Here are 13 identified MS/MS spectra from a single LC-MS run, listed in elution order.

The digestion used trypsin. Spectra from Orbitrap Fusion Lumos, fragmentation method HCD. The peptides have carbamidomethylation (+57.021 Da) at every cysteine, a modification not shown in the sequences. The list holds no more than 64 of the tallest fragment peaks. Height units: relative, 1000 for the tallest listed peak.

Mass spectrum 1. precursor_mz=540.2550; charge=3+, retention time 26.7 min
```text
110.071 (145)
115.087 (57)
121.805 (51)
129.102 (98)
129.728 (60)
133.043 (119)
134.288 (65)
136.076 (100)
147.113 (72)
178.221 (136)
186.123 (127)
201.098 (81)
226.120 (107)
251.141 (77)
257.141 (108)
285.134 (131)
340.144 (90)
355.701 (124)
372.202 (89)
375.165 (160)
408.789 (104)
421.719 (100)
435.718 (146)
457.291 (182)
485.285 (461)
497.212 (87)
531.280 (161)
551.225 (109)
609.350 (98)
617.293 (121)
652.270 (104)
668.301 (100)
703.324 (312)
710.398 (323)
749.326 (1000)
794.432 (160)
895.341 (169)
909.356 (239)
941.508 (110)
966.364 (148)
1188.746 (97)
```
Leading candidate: SRQIPQCPTSCER [firm, 99%]
Cleavages seen: 6 of 12 | Neutral mass: 1617.743 Da | Order not fixed by the main ion series: S1-Q3, P5-Q6, S10-R13
Peak labels: 133.043 is immonium C(cam) | 226.120 is int(PQ) | 355.701 is b6++ | 372.202 is b3 | 375.165 is y6++ | 435.718 is b7++ | 457.291 is a4 | 485.285 is b4 | 551.225 is y4 | 652.270 is y5 | 710.398 is b6 | 749.326 is y6 | 909.356 is y7

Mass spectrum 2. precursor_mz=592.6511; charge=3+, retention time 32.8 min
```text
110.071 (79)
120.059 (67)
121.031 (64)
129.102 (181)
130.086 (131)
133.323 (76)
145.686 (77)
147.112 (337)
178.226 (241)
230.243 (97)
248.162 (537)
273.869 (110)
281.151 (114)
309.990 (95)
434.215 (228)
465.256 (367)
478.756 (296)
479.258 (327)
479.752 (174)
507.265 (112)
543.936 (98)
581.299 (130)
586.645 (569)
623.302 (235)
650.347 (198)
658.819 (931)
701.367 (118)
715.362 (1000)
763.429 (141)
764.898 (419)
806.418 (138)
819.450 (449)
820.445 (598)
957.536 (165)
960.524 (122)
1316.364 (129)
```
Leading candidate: HRVQELGHGCAALVTK [firm, 99%]
Cleavages seen: 9 of 15 | Neutral mass: 1774.931 Da | Order not fixed by the main ion series: H1-E5, G9-A11
Peak labels: 110.071 is immonium H | 129.102 is y1-H2O | 130.086 is y1-NH3 | 147.112 is y1 | 248.162 is y2 | 478.756 is y9++ | 479.258 is b8++ | 507.265 is y10++ | 586.645 is precursor-H2O+++ | 623.302 is b11++ | 650.347 is b5 | 658.819 is b12++ | 715.362 is b13++ | 763.429 is b6 | 764.898 is b14++ | 806.418 is b15-H2O++ | 819.450 is y8 | 820.445 is b7

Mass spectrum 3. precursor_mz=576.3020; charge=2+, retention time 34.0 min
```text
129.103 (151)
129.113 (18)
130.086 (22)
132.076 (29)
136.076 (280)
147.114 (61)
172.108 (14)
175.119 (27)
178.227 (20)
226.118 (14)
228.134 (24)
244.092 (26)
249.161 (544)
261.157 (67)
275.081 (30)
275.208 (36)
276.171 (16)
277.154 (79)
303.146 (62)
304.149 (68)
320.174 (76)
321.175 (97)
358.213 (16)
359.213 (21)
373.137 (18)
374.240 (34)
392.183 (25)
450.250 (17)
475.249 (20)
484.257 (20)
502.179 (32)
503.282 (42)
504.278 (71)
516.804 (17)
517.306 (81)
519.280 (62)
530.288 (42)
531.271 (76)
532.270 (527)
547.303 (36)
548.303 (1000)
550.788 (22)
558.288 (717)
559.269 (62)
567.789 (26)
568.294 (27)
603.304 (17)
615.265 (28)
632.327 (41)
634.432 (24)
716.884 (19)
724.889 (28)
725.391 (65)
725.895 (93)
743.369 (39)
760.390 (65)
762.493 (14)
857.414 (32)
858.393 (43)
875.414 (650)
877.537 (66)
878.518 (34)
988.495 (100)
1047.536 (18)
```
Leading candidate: NCDQFLVKK [good, 90%]
Cleavages seen: 6 of 8 | Neutral mass: 1150.589 Da | Order not fixed by the main ion series: F5-V7
Peak labels: 129.103 is y1-H2O | 130.086 is y1-NH3 | 147.114 is y1 | 275.081 is b2 | 275.208 is y2 | 519.280 is y8++ | 567.789 is precursor-NH3++ | 568.294 is precursor-NH3++ M+1 | 634.432 is y5 | 762.493 is y6
Probable co-eluting peptide: YIDQEELNK, charge 2, m/z 576.28; its peaks: 261.157 is y2 | 277.154 is b2 | 374.240 is y3 | 392.183 is b3 | 503.282 is y4 | 632.327 is y5 | 760.390 is y6 | 875.414 is y7 | 988.495 is y8

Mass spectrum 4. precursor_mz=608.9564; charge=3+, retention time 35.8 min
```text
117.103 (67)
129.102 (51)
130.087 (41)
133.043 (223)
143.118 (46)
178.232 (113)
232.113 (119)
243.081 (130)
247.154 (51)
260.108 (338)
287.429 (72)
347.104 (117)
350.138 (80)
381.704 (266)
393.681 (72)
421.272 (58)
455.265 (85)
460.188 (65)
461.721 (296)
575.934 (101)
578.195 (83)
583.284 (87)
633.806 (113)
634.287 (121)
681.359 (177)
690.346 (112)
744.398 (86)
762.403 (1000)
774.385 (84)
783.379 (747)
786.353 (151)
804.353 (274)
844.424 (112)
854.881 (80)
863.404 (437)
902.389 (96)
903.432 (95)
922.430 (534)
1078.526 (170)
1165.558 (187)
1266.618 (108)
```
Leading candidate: VCGELTSGVCPTSDKSK [firm, 99%]
Cleavages seen: 9 of 16 | Neutral mass: 1823.847 Da | Order not fixed by the main ion series: G3-E4, P11-K17
Peak labels: 129.102 is y1-H2O | 130.087 is y1-NH3 | 133.043 is immonium C(cam) | 232.113 is a2 | 260.108 is b2 | 347.104 is int(CGE) | 381.704 is y7++ | 460.188 is int(CGEL) | 461.721 is y8++ | 575.934 is y16+++ | 583.284 is y11++ | 633.806 is y12++ | 690.346 is y13++ | 744.398 is y7-H2O | 762.403 is y7 | 774.385 is y15-H2O++ | 783.379 is y15++ | 786.353 is b8-H2O | 804.353 is b8 | 854.881 is y16-NH3++ | 863.404 is y16++ | 903.432 is b9 | 922.430 is y8 | 1078.526 is y10 | 1165.558 is y11 | 1266.618 is y12

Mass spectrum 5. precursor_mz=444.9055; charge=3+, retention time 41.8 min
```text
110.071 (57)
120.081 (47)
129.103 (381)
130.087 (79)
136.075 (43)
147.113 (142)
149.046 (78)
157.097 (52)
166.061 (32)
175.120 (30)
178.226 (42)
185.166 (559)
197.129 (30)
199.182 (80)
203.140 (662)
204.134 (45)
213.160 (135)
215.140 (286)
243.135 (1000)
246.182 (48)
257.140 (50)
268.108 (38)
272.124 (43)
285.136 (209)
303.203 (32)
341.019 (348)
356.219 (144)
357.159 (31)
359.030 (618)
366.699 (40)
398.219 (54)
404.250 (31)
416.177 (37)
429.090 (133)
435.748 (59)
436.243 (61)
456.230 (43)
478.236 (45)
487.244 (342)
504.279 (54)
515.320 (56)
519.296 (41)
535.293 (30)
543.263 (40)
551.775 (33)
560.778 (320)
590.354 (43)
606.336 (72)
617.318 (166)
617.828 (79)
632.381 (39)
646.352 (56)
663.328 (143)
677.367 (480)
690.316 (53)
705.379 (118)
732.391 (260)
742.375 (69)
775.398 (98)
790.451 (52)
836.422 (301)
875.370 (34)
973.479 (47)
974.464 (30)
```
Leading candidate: VIFHMDSEKVK [firm, 99%]
Cleavages seen: 8 of 10 | Neutral mass: 1331.695 Da | Order not fixed by the main ion series: S7-K9
Peak labels: 110.071 is immonium H | 120.081 is immonium F | 129.103 is y1-H2O | 130.087 is y1-NH3 | 147.113 is y1 | 185.166 is a2 | 213.160 is b2 | 246.182 is y2 | 398.219 is int(IFH) | 416.177 is int(FHM) | 478.236 is y8-H2O++ | 487.244 is y8++ | 551.775 is y9-H2O++ | 560.778 is y9++ | 590.354 is y5 | 617.318 is y10++ | 705.379 is y6 | 836.422 is y7 | 973.479 is y8

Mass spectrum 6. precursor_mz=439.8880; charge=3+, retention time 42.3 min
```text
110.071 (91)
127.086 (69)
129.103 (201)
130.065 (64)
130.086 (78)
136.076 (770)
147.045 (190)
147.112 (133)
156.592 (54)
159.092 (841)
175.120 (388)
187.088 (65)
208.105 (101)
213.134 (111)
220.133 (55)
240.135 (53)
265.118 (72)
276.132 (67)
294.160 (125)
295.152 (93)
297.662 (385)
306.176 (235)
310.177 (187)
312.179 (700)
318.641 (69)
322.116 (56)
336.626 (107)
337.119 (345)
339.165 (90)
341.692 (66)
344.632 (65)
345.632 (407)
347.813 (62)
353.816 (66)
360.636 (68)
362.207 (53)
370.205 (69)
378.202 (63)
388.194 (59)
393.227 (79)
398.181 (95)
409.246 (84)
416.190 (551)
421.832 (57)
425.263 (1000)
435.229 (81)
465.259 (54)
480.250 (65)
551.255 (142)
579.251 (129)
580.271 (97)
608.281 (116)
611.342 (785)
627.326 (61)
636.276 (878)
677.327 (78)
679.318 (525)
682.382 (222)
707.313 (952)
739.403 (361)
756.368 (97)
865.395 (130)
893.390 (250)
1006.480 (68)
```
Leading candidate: RDGSYGAWLHR [firm, 99%]
Cleavages seen: 7 of 10 | Neutral mass: 1316.642 Da | Order not fixed by the main ion series: R1-S4
Peak labels: 110.071 is immonium H | 136.076 is immonium Y | 156.592 is y2++ | 159.092 is immonium W | 175.120 is y1 | 213.134 is y3++ | 295.152 is y2-NH3 | 297.662 is y4-NH3++ | 306.176 is y4++ | 312.179 is y2 | 318.641 is b6++ | 341.692 is y5++ | 370.205 is y6++ | 388.194 is a4 | 398.181 is b4-H2O | 416.190 is b4 | 425.263 is y3 | 551.255 is a5 | 579.251 is b5 | 608.281 is a6 | 611.342 is y4 | 636.276 is b6 | 679.318 is a7 | 682.382 is y5 | 707.313 is b7 | 739.403 is y6 | 865.395 is a8 | 893.390 is b8 | 1006.480 is b9

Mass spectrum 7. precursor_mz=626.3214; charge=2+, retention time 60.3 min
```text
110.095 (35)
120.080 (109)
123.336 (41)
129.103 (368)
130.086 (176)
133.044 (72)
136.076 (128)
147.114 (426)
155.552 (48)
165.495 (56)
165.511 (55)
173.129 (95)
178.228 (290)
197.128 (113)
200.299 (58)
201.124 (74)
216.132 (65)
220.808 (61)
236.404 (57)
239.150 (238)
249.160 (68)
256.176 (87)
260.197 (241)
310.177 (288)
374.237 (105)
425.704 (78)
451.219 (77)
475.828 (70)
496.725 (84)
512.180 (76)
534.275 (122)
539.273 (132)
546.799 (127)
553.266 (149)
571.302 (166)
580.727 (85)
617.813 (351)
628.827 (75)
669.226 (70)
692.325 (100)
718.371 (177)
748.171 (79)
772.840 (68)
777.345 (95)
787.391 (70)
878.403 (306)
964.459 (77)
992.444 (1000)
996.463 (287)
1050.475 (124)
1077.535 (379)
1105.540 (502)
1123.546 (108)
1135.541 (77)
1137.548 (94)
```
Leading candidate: VRWEFCNLK [firm, 99%]
Cleavages seen: 6 of 8 | Neutral mass: 1250.628 Da | Order not fixed by the main ion series: V1-R2, W3-E4
Peak labels: 120.080 is immonium F | 129.103 is y1-H2O | 130.086 is y1-NH3 | 133.044 is immonium C(cam) | 147.114 is y1 | 239.150 is b2-NH3 | 256.176 is b2 | 260.197 is y2 | 374.237 is y3 | 496.725 is b7++ | 534.275 is y4 | 553.266 is b8++ | 571.302 is b4 | 617.813 is precursor-NH3++ | 718.371 is b5 | 878.403 is b6 | 992.444 is b7 | 996.463 is y7 | 1077.535 is a8 | 1105.540 is b8 | 1135.541 is y8-NH3

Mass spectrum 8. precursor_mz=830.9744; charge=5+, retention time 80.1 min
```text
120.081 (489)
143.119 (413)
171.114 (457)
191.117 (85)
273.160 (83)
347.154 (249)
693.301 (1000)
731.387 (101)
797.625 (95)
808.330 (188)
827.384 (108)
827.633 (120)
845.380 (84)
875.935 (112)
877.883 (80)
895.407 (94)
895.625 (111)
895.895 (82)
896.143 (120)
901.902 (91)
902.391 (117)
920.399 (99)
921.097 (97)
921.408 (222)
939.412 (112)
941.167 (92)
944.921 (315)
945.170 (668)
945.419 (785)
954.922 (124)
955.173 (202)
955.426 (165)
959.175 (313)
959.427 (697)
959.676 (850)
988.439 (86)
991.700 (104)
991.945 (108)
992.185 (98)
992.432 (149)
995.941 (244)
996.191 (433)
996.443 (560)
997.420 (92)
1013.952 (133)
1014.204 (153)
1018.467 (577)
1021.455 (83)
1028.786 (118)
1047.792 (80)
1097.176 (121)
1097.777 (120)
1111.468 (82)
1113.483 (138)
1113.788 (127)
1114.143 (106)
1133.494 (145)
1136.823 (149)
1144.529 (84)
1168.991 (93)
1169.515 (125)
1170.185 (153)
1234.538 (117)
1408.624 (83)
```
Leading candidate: VAFGPTAVACTFRGEHLDMCQALSCHTDPLDPSSCSR [good, 90%]
Cleavages seen: 11 of 36 | Neutral mass: 4149.836 Da | Order not fixed by the main ion series: V1-A2, F3-V8, A9-L17, M19-Q21, A22-H26, P32-R37
Peak labels: 120.081 is immonium F | 143.119 is a2 | 171.114 is b2 | 347.154 is y6++ | 693.301 is y6 | 808.330 is y7 | 827.384 is precursor-H2O^5 | 901.902 is y16++ | 921.408 is y8 | 1018.467 is y9 | 1111.468 is y19++ | 1133.494 is y10 | 1136.823 is y29+++ | 1168.991 is y20++ | 1234.538 is y11

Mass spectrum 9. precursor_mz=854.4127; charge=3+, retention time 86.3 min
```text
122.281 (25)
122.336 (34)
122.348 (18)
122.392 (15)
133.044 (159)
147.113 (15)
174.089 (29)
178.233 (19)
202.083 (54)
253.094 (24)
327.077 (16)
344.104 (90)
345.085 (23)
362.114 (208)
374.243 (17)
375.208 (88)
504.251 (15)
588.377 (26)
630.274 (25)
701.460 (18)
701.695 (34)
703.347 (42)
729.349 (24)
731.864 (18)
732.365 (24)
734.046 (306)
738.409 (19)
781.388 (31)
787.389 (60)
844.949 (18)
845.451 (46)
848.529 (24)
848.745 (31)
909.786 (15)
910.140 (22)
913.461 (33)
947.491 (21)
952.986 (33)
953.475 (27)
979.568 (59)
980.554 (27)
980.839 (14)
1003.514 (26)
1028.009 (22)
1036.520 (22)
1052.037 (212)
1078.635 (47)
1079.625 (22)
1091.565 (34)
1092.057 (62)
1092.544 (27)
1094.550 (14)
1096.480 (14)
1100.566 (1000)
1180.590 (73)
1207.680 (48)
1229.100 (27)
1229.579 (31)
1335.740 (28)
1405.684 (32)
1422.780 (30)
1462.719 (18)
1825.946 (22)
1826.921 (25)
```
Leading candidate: NSCPPTSELLGSPDRLFWEPMK [firm, 99%]
Cleavages seen: 11 of 21 | Neutral mass: 2560.216 Da | Order not fixed by the main ion series: N1-S2, S7-E8, S12-W18, P20-M21
Peak labels: 133.044 is immonium C(cam) | 147.113 is y1 | 174.089 is a2 | 202.083 is b2 | 344.104 is b3-H2O | 345.085 is b3-NH3 | 362.114 is b3 | 375.208 is y3 | 504.251 is y4 | 703.347 is y11++ | 731.864 is y12++ | 732.365 is y12++ M+1 | 734.046 is y19+++ | 787.389 is y20+++ | 844.949 is y14++ | 848.745 is precursor-NH3+++ | 952.986 is y16++ | 1003.514 is y17++ | 1052.037 is y18++ | 1091.565 is y19-H2O++ | 1092.057 is y19-NH3++ | 1100.566 is y19++ | 1180.590 is y20++ | 1462.719 is y12
Probable co-eluting peptide: SPTSQEVMFLTIQVK, charge 2, m/z 854.46; its peaks: 374.243 is y3 | 588.377 is y5 | 630.274 is b6 | 701.460 is y6 | 729.349 is b7 | 848.529 is y7 | 979.568 is y8 | 1078.635 is y9 | 1207.680 is y10 | 1335.740 is y11 | 1422.780 is y12

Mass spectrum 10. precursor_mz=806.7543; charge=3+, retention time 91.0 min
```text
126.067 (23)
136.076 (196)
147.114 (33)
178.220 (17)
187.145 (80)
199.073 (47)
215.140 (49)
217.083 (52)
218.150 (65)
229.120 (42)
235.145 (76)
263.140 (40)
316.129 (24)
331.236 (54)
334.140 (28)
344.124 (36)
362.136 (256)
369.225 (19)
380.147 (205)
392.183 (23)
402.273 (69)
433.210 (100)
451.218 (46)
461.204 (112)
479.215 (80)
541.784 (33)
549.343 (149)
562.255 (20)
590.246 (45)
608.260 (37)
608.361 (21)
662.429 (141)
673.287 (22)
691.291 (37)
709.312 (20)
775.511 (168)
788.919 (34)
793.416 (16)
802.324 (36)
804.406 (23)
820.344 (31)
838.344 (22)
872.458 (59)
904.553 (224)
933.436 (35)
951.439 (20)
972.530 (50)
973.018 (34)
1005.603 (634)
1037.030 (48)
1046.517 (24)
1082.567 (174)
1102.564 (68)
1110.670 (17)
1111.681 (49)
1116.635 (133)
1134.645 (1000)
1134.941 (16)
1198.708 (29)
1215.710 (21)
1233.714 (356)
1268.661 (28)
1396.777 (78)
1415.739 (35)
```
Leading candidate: TLMESISAGIFSVPGGYELYRK [good, 90%]
Cleavages seen: 10 of 21 | Neutral mass: 2417.241 Da | Order not fixed by the main ion series: T1-L2, S7-A8, G9-I10, S12-V13, P14-R21
Peak labels: 136.076 is immonium Y | 147.114 is y1 | 187.145 is a2 | 215.140 is b2 | 541.784 is y9++ | 562.255 is b5 | 793.416 is y14++ | 872.458 is y16++ | 972.530 is y18++ | 1037.030 is y19++ | 1082.567 is y9 | 1102.564 is y20++ | 1268.661 is y11 | 1415.739 is y12
Probable co-eluting peptide: ESYVETELIFALAK, charge 2, m/z 806.93; its peaks: 217.083 is b2 | 218.150 is y2 | 331.236 is y3 | 380.147 is b3 | 402.273 is y4 | 479.215 is b4 | 549.343 is y5 | 608.260 is b5 | 662.429 is y6 | 775.511 is y7 | 838.344 is b7 | 904.553 is y8 | 951.439 is b8 | 1005.603 is y9 | 1134.645 is y10 | 1233.714 is y11 | 1396.777 is y12

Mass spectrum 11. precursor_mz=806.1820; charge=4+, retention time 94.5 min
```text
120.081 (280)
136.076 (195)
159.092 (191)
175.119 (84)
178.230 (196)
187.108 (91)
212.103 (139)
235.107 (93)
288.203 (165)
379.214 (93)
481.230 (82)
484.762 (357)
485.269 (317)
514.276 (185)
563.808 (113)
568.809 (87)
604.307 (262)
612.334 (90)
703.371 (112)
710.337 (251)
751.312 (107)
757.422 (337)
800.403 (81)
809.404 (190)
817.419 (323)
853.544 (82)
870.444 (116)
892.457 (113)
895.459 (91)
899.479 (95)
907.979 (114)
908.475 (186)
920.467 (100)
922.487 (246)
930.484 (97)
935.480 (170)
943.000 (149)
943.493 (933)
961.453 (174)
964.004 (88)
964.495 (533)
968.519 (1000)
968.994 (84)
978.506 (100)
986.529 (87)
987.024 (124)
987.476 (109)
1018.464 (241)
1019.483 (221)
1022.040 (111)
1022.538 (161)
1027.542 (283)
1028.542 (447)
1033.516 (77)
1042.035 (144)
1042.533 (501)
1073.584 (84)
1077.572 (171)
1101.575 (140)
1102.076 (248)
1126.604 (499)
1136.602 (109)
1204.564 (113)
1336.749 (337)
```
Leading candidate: LFQHPLYQVPIPPLTEGDVLFNVNSDIR [good, 90%]
Cleavages seen: 12 of 27 | Neutral mass: 3220.699 Da | Order not fixed by the main ion series: L1-Y7, P12-V19, N24-D26
Peak labels: 120.081 is immonium F | 136.076 is immonium Y | 175.119 is y1 | 288.203 is y2 | 514.276 is b8++ | 563.808 is b9++ | 604.307 is y5 | 612.334 is b10++ | 703.371 is y6 | 757.422 is b13-NH3++ | 800.403 is y7-NH3 | 817.419 is y7 | 899.479 is b7 | 943.493 is y17++ | 964.495 is y8 | 1027.542 is b8 | 1077.572 is y9 | 1126.604 is b9 | 1336.749 is b11

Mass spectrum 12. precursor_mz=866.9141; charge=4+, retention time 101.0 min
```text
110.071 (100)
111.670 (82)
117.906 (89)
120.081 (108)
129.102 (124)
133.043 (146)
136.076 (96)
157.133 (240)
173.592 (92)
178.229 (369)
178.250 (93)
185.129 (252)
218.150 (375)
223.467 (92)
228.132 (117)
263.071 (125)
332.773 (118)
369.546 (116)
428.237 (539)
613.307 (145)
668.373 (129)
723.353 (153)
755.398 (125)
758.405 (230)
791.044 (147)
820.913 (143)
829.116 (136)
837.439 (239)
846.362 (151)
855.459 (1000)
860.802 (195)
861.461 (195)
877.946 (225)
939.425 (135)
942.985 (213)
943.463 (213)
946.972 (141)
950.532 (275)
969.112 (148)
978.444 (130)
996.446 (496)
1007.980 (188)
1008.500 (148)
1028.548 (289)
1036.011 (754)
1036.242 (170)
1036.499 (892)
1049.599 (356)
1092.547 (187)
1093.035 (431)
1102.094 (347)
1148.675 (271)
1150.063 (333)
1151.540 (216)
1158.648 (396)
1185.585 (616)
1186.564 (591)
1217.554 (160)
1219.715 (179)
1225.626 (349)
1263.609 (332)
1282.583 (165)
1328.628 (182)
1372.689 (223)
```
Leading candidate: ALIDM(ox)YSEGVADLGEMIMHFPLCPPAEKDAK [good, 90%]
Cleavages seen: 14 of 30 | Neutral mass: 3463.627 Da | Order not fixed by the main ion series: A1-L2, I3-M5, Y6-E8, G14-I17, M18-H19, P21-C23, P25-D29, A30-K31
Peak labels: 110.071 is immonium H | 120.081 is immonium F | 129.102 is y1-H2O | 133.043 is immonium C(cam) | 136.076 is immonium Y | 157.133 is a2 | 185.129 is b2 | 218.150 is y2 | 263.071 is int(DM(ox)) | 428.237 is y8++ | 613.307 is y11++ | 758.405 is y7 | 820.913 is y14++ | 837.439 is y8-H2O | 855.459 is y8 | 939.425 is b8 | 969.112 is y26+++ | 996.446 is b9 | 1036.011 is y18++ | 1092.547 is y19++ | 1150.063 is y20++ | 1185.585 is y21++ | 1225.626 is y11 | 1263.609 is y23++ | 1372.689 is y12

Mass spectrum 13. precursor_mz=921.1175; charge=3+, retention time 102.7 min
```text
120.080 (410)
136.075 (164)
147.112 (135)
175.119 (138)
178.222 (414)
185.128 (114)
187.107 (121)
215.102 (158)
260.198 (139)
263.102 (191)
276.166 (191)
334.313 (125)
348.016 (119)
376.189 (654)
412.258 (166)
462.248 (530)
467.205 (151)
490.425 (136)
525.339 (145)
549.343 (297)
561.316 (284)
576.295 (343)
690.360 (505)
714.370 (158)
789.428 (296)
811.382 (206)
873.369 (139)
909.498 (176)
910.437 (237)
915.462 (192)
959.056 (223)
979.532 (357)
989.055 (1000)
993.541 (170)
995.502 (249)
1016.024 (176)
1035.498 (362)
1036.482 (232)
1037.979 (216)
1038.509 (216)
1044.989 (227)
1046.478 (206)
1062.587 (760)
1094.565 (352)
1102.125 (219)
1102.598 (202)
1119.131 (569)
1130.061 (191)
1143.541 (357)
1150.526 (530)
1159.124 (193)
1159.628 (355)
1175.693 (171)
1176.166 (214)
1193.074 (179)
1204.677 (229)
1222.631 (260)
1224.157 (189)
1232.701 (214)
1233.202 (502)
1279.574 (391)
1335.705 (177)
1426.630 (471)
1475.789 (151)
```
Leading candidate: IAPPAVCQSAVQLFEDDMVEVWTR [firm, 99%]
Cleavages seen: 15 of 23 | Neutral mass: 2760.331 Da | Order not fixed by the main ion series: I1-A2, P3-V6, C7-A10, D17-M18
Peak labels: 120.080 is immonium F | 175.119 is y1 | 185.128 is b2 | 276.166 is y2 | 412.258 is int(AVQL) | 462.248 is y3 | 549.343 is b6 | 561.316 is y4 | 690.360 is y5 | 789.428 is y6 | 910.437 is y15-H2O++ | 995.502 is b10 | 1035.498 is y8 | 1094.565 is b11 | 1150.526 is y9 | 1222.631 is b12 | 1279.574 is y10 | 1335.705 is b13 | 1426.630 is y11